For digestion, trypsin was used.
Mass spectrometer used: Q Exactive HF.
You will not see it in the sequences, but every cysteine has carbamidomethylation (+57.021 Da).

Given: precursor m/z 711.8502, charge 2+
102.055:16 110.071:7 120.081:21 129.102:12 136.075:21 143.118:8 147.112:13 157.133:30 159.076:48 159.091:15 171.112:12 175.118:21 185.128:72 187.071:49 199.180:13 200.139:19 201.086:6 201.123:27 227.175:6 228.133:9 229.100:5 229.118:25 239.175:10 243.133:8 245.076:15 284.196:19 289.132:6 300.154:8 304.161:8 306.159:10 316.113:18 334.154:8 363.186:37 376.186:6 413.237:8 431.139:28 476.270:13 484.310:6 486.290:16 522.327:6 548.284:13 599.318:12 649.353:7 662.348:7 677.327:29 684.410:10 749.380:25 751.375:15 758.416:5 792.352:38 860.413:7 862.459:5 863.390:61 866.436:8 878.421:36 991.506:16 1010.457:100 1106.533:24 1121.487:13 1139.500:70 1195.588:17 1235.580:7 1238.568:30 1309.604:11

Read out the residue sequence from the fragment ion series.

A neutral mass of 1421.686 Da follows from the precursor at m/z 711.8502 with charge 2+.

Reading the y ions from the C-terminus, with water plus a proton (19.018) as the start:
y1 175.118: +156.100 = R
y2 304.161: +129.043 = E
y4 548.284: +244.123 = maybe F + P, or L/I + M; order not shown
y5 677.327: +129.043 = E
y6 792.352: +115.025 = D
y7 863.390: +71.038 = A
y8 1010.457: +147.067 = F
y9 1139.500: +129.043 = E
y10 1238.568: +99.068 = V
y11 1309.604: +71.036 = A
Remaining mass between the last y ion and MH+: 113.09 = L/I

Beginning at a proton (1.007), read the b ions from the N-terminus:
b2 185.128: +184.121 = maybe A + L/I; order not shown
b3 284.196: +99.068 = V
b4 413.237: +129.041 = E

Result: LAVEFADE<244.123>ER, incomplete where a mass is shown. L is written for L/I.

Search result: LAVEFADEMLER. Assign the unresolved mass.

The gap of 244.123 is ML, calculated 244.125.
The peptide's calculated mass is 1421.686 Da.

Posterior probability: 99%
Peak annotations: y8 at 1010.457, b2 at 185.128, y9 at 1139.500, y7 at 863.390, y6 at 792.352, a2 at 157.133, y10 at 1238.568, y5 at 677.327, internal-VE-CO at 201.123, internal-VE at 229.118, immonium F at 120.081, y1 at 175.118, b3 at 284.196, immonium E at 102.055, internal-DE at 245.076, y9-H2O at 1121.487, y4 at 548.284, internal-AV at 171.112, y11 at 1309.604, internal-AV-CO at 143.118, internal-AVE at 300.154, internal-LE at 243.133, y2 at 304.161, b4 at 413.237, internal-VEF at 376.186
Looks chimeric with: DAEDIESWISEK [z=2] - y1 at 147.112, b2 at 187.071, b3 at 316.113, y3 at 363.186, b4 at 431.139, y4 at 476.270, y5 at 662.348, y6 at 749.380, y7 at 878.421, y8 at 991.506, y9 at 1106.533, y10 at 1235.580